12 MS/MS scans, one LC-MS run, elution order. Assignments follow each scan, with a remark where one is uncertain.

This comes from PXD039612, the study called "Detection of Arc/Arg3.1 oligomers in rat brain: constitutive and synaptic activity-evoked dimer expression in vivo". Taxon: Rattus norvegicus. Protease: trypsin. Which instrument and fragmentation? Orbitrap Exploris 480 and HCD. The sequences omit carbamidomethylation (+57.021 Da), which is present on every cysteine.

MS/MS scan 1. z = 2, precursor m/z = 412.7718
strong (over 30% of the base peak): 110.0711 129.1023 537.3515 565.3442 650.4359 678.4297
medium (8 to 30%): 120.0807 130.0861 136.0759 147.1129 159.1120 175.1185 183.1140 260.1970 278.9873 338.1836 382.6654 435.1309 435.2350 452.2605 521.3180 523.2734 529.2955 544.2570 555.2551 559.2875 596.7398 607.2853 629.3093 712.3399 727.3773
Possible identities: no reliable match
Neutral mass: 823.529 Da

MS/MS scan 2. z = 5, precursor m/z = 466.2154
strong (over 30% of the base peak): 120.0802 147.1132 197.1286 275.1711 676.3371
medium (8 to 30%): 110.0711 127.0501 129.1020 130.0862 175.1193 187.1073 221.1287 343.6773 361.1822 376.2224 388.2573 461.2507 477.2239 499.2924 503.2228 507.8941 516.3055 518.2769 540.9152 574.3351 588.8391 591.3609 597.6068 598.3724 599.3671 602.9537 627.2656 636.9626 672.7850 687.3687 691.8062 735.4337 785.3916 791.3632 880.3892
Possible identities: no confident match
Neutral mass: 2326.041 Da

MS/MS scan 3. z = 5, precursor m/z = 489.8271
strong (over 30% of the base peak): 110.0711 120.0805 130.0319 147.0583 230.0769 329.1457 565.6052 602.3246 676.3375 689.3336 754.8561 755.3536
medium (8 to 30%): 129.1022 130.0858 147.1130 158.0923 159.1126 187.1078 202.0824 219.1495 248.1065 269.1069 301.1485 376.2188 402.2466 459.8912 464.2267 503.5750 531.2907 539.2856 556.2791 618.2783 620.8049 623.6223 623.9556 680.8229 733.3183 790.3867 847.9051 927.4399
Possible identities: unassigned
Neutral mass: 2444.099 Da

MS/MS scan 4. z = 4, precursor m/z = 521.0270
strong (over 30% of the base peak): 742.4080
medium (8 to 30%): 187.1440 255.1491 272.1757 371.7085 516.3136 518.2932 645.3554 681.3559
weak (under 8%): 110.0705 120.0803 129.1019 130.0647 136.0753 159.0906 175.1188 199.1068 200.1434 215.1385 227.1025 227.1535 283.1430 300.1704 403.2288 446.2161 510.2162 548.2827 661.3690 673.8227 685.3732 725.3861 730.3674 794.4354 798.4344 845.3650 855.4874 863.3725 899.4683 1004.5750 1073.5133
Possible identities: {"TIEDDDLKFPLIYGEGKK": "90%"}
Matched intensity: 17%
Bonds covered: 5 of 17
Neutral mass: 2080.079 Da
Peak annotations:
518.2932  y5
681.3559  y6
794.4354  y7
1004.5750  y9
215.1385  b2
129.1019  y1-H2O
187.1440  a2
120.0803  Imm-F
136.0753  Imm-Y
Looks chimeric with: WLPELVER/2 at m/z 521.29, with y1 175.1188, b2 300.1704, y3 403.2288, y4 516.3136, y5 645.3554, y6 742.4080, y7 855.4874

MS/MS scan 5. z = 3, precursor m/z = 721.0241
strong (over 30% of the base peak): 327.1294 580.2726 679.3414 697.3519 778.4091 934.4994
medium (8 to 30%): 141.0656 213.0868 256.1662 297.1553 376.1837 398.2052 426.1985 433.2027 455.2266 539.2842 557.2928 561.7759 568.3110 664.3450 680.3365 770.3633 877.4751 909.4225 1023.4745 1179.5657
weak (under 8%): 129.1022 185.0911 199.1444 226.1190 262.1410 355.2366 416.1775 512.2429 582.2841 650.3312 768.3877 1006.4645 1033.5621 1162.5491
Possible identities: no confident match
Neutral mass: 2160.050 Da

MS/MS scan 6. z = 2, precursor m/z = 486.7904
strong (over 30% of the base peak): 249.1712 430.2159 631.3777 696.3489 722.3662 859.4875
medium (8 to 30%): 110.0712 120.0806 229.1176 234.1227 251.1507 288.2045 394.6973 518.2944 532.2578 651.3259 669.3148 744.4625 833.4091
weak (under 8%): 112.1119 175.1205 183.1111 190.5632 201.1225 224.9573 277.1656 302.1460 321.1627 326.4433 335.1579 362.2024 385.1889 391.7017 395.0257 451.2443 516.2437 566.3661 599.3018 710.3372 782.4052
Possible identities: {"IDILTELR": "95%"}
Matched intensity: 26%
Bonds covered: 6 of 7
Neutral mass: 971.566 Da
Peak annotations:
175.1205  y1
288.2045  y2
518.2944  y4
631.3777  y5
744.4625  y6
859.4875  y7
229.1176  b2
201.1225  a2

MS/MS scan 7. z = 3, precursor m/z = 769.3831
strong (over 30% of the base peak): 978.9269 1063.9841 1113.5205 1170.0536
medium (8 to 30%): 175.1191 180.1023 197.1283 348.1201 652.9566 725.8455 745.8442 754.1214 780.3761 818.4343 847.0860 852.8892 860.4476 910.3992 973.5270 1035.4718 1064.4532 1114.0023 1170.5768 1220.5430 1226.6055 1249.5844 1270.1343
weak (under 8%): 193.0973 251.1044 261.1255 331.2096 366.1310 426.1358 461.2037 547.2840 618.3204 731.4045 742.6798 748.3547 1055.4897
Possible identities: unknown
Neutral mass: 2305.127 Da

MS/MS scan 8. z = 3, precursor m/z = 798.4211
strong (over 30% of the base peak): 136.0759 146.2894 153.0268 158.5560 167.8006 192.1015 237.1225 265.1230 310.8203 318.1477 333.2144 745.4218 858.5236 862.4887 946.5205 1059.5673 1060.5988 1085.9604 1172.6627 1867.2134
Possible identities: {"YTALDKWTNQLNSLNQAVVSK": "90%"}
Matched intensity: 41%
Bonds covered: 5 of 20
Neutral mass: 2392.241 Da
Peak annotations:
333.2144  y3
745.4218  y7
1059.5673  y10
1172.6627  y11
265.1230  b2
318.1477  b3-H2O
237.1225  a2
136.0759  Imm-Y

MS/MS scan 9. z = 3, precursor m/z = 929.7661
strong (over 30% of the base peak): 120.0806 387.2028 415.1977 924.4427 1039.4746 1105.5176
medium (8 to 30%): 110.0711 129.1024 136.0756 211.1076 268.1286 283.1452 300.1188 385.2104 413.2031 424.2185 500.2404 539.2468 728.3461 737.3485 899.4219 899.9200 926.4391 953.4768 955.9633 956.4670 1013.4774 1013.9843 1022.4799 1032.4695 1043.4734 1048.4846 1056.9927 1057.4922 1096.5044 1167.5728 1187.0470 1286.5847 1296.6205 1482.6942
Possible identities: no reliable match
Neutral mass: 2786.276 Da

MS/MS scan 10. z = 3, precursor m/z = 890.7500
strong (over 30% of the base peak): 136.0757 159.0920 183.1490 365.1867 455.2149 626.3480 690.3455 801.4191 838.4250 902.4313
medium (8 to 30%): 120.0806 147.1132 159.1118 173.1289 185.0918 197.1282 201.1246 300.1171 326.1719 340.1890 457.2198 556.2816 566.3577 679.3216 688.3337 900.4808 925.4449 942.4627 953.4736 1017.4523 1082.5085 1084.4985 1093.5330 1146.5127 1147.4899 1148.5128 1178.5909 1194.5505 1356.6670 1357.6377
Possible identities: {"VWGNVGTVEWADPIEDPDPEVM[+15.9949]AK": "90%"}
Matched intensity: 49%
Bonds covered: 9 of 23
Neutral mass: 2669.228 Da
Peak annotations:
147.1132  y1
365.1867  y3
690.3455  y6
902.4313  y8
1017.4523  y9
1146.5127  y10
457.2198  b4
556.2816  b5
942.4627  b9
201.1246  y2-NH3
626.3480  y6-CH4SO
925.4449  b9-NH3
326.1719  internal-DPI
340.1890  internal-PIE
455.2149  internal-DPIE
159.0920  Imm-W

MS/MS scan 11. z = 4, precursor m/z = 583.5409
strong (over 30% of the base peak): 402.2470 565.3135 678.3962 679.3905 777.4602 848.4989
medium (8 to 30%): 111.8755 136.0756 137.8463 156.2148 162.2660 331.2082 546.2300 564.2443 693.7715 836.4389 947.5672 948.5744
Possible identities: unidentified
Neutral mass: 2330.134 Da

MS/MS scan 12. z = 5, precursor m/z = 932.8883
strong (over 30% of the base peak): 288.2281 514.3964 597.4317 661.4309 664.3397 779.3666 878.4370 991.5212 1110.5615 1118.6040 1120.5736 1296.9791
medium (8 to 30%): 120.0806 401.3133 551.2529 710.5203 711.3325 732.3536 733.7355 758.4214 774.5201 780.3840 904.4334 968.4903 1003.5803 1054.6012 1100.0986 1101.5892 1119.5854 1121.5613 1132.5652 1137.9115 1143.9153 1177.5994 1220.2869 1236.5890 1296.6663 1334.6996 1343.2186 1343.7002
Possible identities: no reliable match
Neutral mass: 4659.405 Da